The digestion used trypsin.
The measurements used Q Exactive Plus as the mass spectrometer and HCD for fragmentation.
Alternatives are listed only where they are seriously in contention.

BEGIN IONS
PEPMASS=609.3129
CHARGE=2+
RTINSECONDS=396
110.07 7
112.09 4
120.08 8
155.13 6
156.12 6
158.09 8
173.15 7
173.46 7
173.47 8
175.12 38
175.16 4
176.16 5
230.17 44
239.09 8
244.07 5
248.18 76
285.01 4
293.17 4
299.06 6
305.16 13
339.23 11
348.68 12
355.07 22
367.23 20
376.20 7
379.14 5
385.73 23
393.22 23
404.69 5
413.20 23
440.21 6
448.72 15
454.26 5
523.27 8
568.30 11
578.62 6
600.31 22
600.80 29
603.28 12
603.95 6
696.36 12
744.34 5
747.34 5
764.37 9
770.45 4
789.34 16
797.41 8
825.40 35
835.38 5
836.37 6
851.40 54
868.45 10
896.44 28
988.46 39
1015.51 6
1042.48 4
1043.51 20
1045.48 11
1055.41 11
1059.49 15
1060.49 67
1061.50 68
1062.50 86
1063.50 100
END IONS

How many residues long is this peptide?
8 residues in total.

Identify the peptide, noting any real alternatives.
[+229.1629]-HSNQEAFR [99%]

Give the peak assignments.
175.12 y1 | 393.22 y3 | 764.37 y6 | 851.40 y7 | 367.23 b1 | 454.26 b2 | 568.30 b3 | 696.36 b4 | 348.68 b4^2+ | 825.40 b5 | 413.20 b5^2+ | 896.44 b6 | 448.72 b6^2+ | 1043.51 b7 | 158.09 y1-NH3 | 305.16 y2-NH3 | 376.20 y3-NH3 | 747.34 y6-NH3 | 404.69 b5-NH3^2+ | 440.21 b6-NH3^2+ | 339.23 a1 | 797.41 a5 | 868.45 a6 | 1015.51 a7 | 600.31 precursor-H2O^2+ | 600.80 precursor-NH3^2+ | 110.07 imm H | 112.09 imm R-NH3 | 120.08 imm F | 230.17 intact tag

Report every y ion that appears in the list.
y1, y3, y6 and y7.

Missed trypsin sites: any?
Zero.